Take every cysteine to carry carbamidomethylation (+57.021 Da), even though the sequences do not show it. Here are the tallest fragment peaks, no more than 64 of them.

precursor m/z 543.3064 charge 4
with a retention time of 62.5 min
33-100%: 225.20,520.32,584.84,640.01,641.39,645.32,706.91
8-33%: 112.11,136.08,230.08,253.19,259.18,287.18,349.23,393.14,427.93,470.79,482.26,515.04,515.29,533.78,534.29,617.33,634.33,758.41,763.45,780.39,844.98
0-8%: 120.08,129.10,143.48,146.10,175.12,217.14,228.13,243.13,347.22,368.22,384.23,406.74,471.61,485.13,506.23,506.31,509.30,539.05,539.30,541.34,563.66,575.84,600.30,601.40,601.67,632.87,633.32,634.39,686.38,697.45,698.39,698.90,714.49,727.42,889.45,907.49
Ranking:
  [+26.0157]-ILDNYLMLEVKDRPVIGR (0.85)
  something unlisted (0.15)
PTMs: an acetaldehyde adduct on the N-terminus
Theoretical neutral mass: 2169.1980 Da
Intensity explained: 79%
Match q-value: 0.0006
Protein: Condensin complex subunit dpy-26 (dpy-26, G5EGE9)
Protein positions: 341-358
Species: Caenorhabditis elegans
Measured neutral mass: 2169.196 Da
Residues whose order the peaks leave open: I1-L2, P14-G17
Explained peaks: y(12)++ = 706.91, y(11)++ = 641.39, y(10)++ = 584.84, y(16)+++ = 640.01, b(5) = 645.32, a(2) = 225.20, y(9)++ = 520.32, y(13)++ = 763.45, b(4) = 482.26, a(1) = 112.11, imm Y = 136.08, b(2) = 253.19, y(8)++ = 470.79, b(6) = 758.41, internal DN = 230.08, a(5) = 617.33, y(11)+++ = 427.93, y(14)++ = 844.98, y(6)++ = 349.23, internal DNY = 393.14, y(10)-H2O++ = 575.84, p-NH3++++ M+1 = 539.30, b(3) = 368.22, y(5) = 541.34, y(12)+++ = 471.61, y(14)+++ = 563.66, y(15)+++ = 601.67, y(6) = 697.45, p-NH3++++ = 539.05, y(1) = 175.12, b(7) = 889.45, internal LE = 243.13, y(9)+++ = 347.22, y(13)+++ = 509.30, y(11)-NH3++ = 632.87, y(12)-NH3++ = 698.39, y(7)++ = 406.74, internal LDNY = 506.23

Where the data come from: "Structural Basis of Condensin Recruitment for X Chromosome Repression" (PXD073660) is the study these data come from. The sample material stems from Caenorhabditis elegans. The study asks how the C. elegans dosage compensation condensin IDC is recruited to the X chromosomes and identifies SDC-3 as an adaptor binding the DPY-27 elbow. Purified recombinant condensin IDC subcomplexes and SDC-3 fragments were cross-linked with BS3 and analysed by cross-linking mass spectrometry to support cryo-EM structural modelling. Recombinant proteins cross-linked with 0.5 mM BS3, cross-linked bands excised from SDS-PAGE, in-gel trypsin digest; Vanquish Neo with 50 cm µPAC Neo column, 60 min gradient; Orbitrap Ascend DDA, stepped HCD. Experimental condition: treatment: BS3 cross-linking; dose: 0.5 mM BS3; extract: in-gel trypsin digest of cross-linked bands. Cleaved with trypsin. Instrument for these spectra: Orbitrap Ascend.